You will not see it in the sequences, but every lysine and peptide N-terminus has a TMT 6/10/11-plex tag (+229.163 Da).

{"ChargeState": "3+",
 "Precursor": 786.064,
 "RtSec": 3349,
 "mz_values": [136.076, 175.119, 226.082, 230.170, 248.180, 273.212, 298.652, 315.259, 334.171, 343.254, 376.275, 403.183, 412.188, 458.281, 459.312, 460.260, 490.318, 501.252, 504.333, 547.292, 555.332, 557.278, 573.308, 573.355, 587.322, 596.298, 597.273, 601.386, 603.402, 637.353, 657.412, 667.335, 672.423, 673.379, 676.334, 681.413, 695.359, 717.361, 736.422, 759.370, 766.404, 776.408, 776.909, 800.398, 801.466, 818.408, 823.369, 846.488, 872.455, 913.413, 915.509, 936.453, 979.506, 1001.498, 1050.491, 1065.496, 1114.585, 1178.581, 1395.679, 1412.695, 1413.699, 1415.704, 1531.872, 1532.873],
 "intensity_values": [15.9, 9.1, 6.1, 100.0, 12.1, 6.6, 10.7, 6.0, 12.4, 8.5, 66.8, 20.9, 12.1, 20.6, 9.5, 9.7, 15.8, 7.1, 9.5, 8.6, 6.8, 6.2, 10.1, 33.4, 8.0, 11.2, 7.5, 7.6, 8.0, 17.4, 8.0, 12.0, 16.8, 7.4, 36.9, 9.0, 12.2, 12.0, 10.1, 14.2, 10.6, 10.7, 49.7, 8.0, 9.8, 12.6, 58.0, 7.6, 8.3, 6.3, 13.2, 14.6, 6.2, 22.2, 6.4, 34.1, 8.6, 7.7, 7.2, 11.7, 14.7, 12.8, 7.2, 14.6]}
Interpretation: TESEM[Oxidation]IELAQNEVNM[Oxidation]K
How sure: 98%
PTMs: oxidation on M5 and oxidation on M15 | Formula: C92[13C]8H168N22[15N]2O36S2 | Calculated monoisotopic mass: 2355.1704 Da | Intensity explained: 51% | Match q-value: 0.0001 | From protein: V-type proton ATPase subunit a (Vha100-2, Q9VE75) | Species: Drosophila melanogaster | Measured neutral mass: 2355.170 Da
Peak annotations:
  230.170 intact tag
  376.275 y1
  823.369 b5
  676.334 b4
  1065.496 b7
  573.355 y3-CH4SO
  1001.498 b7-CH4SO
  637.353 y3
  672.423 y4-CH4SO
  936.453 b6
  759.370 b5-CH4SO
  915.509 y6-CH4SO
  736.422 y4
  801.466 y5-CH4SO
  460.260 b2
  459.312 y2-CH4SO
  547.292 b3
  1114.585 b8-CH4SO
  872.455 b6-CH4SO
  1178.581 b8
  979.506 y6

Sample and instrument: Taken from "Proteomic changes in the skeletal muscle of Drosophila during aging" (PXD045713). Source organism: Drosophila melanogaster. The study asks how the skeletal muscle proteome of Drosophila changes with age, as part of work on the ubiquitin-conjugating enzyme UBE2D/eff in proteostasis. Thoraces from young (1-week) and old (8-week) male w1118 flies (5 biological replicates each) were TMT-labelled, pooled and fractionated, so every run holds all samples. Experimental condition: run type: fraction series; strain: w1118; material: thorax (skeletal muscle), male; mixed conditions: age 1 week and 8 weeks; fraction: 6. The proteins underwent trypsin digestion. Spectra were recorded on Orbitrap Fusion using HCD fragmentation.